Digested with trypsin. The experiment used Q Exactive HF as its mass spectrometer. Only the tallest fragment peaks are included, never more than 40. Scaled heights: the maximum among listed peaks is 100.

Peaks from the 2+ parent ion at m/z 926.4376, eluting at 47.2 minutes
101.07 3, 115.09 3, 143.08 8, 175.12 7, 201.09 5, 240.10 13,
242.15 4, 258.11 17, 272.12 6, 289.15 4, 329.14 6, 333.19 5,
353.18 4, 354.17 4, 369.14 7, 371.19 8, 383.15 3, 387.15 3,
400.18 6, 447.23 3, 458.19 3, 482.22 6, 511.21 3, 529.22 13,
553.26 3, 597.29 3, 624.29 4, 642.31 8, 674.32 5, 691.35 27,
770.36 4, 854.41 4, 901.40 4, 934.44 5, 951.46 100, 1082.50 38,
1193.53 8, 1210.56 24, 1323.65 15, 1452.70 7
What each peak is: 951.46 = y8, 1082.50 = y9, 691.35 = y6, 1210.56 = y10, 258.11 = int(EQ), 1323.65 = y11, 529.22 = b5, 240.10 = int(EQ-H2O), 642.31 = b6, 143.08 = b2, 1193.53 = y10-NH3, 371.19 = int(QEL), 175.12 = y1, 1452.70 = y12, 369.14 = int(EQE-H2O), 272.12 = b3, 329.14 = int(AEQ), 400.18 = b4, 674.32 = y6-NH3, 934.44 = y8-NH3, 333.19 = y3, 201.09 = int(AE), 353.18 = int(QEL-H2O), 770.36 = b7, 901.40 = b8, 242.15 = int(LQ), 854.41 = y7, 624.29 = b6-H2O, 115.09 = a2, 511.21 = b5-H2O, 383.15 = b4-NH3, 447.23 = y4, 458.19 = int(AEQE), 101.07 = imm(Q), 387.15 = int(EQE)
Ranked matches:
1. AAEQELQMPYPFNSAR | 0.99
Calculated monoisotopic mass: 1850.8621 Da; Precursor mass error: -0.8 ppm; Explained intensity: 95%; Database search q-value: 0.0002; Neutral mass: 1850.861 Da